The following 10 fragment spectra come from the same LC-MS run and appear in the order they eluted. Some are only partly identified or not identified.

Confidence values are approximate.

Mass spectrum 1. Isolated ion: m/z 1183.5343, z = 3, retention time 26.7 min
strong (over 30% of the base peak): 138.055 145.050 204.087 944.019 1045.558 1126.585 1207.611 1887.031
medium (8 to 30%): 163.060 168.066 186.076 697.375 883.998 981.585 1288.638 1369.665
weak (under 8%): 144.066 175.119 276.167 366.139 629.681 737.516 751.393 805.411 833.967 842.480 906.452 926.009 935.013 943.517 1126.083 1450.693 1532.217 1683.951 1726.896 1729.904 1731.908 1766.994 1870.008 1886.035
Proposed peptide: [+304.2071]-K[+304.2071]EDALN[+1864.6342]ETR
Estimated confidence: probable
Alternative assignments: none found
Bonds covered: 4 of 8; From protein: Clusterin (CLU, P10909); Location: 81-89; Protein's organism: Homo sapiens; Order not fixed by the main ion series: E2-D3, A4-E7
Fragment assignments: 944.019 Y1 2+, 1045.558 Y2 2+, 1126.585 Y3 2+, 1887.031 Y1, 138.055 HexNAc fragment, 204.087 HexNAc, 1207.611 Y4 2+, 1288.638 Y5 2+, 697.375 Y2 3+, 168.066 HexNAc-2H2O, 186.076 HexNAc-H2O, 981.585 b3, 842.480 Y0 2+, 751.393 Y3 3+, 366.139 HexHexNAc, 276.167 y2, 629.681 Y1 3+, 144.066 HexNAc fragment, 1683.951 Y0, 737.516 b1, 175.119 y1, 805.411 Y4 3+

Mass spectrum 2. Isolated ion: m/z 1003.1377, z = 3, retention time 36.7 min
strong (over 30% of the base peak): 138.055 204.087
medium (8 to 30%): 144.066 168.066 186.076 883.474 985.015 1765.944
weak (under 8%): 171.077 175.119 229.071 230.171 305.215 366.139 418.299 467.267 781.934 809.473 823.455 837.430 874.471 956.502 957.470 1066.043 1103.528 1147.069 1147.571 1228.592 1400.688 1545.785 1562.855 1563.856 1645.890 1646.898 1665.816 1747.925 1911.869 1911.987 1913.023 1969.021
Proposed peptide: [+304.2071]-LYLDHNN[+1444.5339]LTR
Estimated confidence: probable
Alternative assignments: none found
Bonds covered: 3 of 9; From protein: Fibromodulin (FMOD, Q06828); Location: 160-169; Protein's organism: Homo sapiens; Order not fixed by the main ion series: Y2-D4, H5-T9
Fragment assignments: 138.055 HexNAc fragment, 204.087 HexNAc, 186.076 HexNAc-H2O, 168.066 HexNAc-2H2O, 144.066 HexNAc fragment, 883.474 Y1 2+, 1765.944 Y1, 985.015 Y2 2+, 1066.043 Y3 2+, 1147.571 Y4 2+ 13C, 809.473 b4, 1911.987 Y1+Fuc, 418.299 b1, 366.139 HexHexNAc, 1147.069 Y4 2+, 305.215 intact tag, 781.934 Y0 2+, 1563.856 Y0 13C, 175.119 y1, 1562.855 Y0, 956.502 Y1+Fuc 2+, 1969.021 Y2

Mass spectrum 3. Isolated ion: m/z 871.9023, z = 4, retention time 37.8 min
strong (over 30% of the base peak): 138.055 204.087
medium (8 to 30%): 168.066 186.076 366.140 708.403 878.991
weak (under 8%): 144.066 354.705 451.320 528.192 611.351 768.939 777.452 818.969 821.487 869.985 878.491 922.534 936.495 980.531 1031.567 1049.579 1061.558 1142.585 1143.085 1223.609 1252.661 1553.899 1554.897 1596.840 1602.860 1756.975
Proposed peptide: [+304.2071]-GGNVTLPC[+57.0215]K[+304.2071] plus an N-glycan near 1931 Da; its composition is open
Estimated confidence: probable
Alternative assignments: none found
Fragment assignments: 138.055 HexNAc fragment, 204.087 HexNAc, 168.066 HexNAc-2H2O, 878.991 Y1 2+, 366.140 HexHexNAc, 708.403 y3, 186.076 HexNAc-H2O, 1756.975 Y1, 144.066 HexNAc fragment, 980.531 Y2 2+, 777.452 Y0 2+, 1061.558 Y3 2+, 1143.085 Y4 2+ 13C, 1142.585 Y4 2+, 451.320 y1, 821.487 y4, 354.705 y3 2+, 528.192 Hex2HexNAc, 1554.897 Y0 13C, 922.534 y5, 1553.899 Y0, 611.351 y2, 1223.609 Y5 2+

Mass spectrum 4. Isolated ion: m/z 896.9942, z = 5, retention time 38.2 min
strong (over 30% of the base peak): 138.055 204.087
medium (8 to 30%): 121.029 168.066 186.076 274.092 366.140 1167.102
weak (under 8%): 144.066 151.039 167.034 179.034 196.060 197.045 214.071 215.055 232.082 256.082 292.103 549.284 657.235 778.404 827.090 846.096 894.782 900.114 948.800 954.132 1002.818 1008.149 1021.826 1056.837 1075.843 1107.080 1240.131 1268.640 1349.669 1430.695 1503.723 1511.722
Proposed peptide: none found

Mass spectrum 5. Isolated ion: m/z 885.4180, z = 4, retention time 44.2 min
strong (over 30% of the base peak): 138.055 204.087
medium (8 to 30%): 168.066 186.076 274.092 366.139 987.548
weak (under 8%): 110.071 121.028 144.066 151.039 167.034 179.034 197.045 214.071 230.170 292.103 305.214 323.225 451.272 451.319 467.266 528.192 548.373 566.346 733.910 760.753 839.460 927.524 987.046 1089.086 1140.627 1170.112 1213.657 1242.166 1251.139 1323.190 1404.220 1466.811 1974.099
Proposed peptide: no confident match

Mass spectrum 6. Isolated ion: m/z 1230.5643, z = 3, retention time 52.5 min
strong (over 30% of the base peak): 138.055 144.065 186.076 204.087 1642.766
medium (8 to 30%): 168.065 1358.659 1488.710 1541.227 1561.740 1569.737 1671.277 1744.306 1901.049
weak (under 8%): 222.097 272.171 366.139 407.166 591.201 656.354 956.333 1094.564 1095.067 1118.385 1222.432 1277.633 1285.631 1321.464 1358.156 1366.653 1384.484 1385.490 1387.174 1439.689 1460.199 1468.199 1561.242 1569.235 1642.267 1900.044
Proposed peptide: none found

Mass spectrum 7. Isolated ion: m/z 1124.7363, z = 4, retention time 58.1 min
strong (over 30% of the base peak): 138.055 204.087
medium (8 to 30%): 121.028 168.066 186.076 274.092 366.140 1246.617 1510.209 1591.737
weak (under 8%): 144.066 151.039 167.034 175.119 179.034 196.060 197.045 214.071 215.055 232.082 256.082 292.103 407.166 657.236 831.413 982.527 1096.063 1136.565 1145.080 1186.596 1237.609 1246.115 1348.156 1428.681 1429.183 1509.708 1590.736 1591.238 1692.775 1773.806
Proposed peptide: no confident match

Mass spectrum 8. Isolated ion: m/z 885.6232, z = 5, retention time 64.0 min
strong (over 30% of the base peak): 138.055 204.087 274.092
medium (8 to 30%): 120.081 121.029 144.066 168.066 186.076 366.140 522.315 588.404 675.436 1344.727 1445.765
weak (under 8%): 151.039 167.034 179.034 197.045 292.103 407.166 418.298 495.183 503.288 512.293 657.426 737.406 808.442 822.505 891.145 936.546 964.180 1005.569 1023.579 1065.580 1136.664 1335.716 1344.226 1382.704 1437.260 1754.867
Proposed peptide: [+304.2071]-LGLSFNSISAVDNGSLANTPHLR, glycosylated (about 1737 Da of glycan, composition uncertain)
Estimated confidence: probable
Alternative assignments: none found
Fragment assignments: 138.055 HexNAc fragment, 204.087 HexNAc, 186.076 HexNAc-H2O, 168.066 HexNAc-2H2O, 1344.727 Y0 2+ 13C, 1445.765 Y1 2+, 144.066 HexNAc fragment, 675.436 b4, 522.315 y4, 588.404 b3, 120.081 immonium F, 366.140 HexHexNAc, 808.442 y7, 1344.226 Y0 2+, 822.505 b5, 1023.579 b7, 1005.569 b7-H2O, 737.406 y6, 936.546 b6, 418.298 b1, 1065.580 y10, 657.426 b4-H2O, 1136.664 b8, 964.180 Y1 3+

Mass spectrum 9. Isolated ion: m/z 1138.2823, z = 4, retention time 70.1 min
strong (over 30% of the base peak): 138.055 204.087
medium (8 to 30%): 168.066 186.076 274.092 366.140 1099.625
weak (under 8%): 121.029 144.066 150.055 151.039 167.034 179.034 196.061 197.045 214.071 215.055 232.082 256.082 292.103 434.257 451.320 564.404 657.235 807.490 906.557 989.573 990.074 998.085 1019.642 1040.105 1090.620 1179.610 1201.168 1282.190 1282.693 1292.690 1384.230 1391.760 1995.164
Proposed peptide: [+304.2071]-EVNDTLLVNELK[+304.2071] carrying about 2555 Da of N-glycan of unsettled composition
Estimated confidence: probable
Alternative assignments: none found
Fragment assignments: 138.055 HexNAc fragment, 204.087 HexNAc, 366.140 HexHexNAc, 168.066 HexNAc-2H2O, 274.092 NeuAc-H2O, 186.076 HexNAc-H2O, 1099.625 Y1 2+, 144.066 HexNAc fragment, 292.103 NeuAc, 1201.168 Y2 2+, 451.320 y1, 807.490 y4, 1282.693 Y3 2+ 13C, 564.404 y2, 998.085 Y0 2+, 657.235 HexHexNAcNeuAc, 906.557 y5, 1282.190 Y3 2+, 1019.642 y6, 1995.164 Y0, 434.257 b1

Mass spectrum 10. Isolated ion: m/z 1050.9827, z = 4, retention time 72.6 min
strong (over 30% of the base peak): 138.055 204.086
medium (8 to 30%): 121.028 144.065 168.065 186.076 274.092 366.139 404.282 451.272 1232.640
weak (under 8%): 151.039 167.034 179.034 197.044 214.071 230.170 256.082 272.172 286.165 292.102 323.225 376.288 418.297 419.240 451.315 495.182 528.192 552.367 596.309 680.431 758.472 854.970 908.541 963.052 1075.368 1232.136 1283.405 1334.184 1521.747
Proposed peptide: no confident match

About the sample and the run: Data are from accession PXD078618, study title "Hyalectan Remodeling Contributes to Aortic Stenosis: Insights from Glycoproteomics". organism=Homo sapiens. The sample: material: aortic valve leaflet; extract: guanidine HCl extract, glycopeptide enriched (HILIC-Z); multiplexed groups: control valve, noncalcified and calcified regions of diseased valve, pooled reference. Protein cleavage by trypsin. Peptides were fragmented with HCD and the spectra were recorded on Orbitrap Ascend.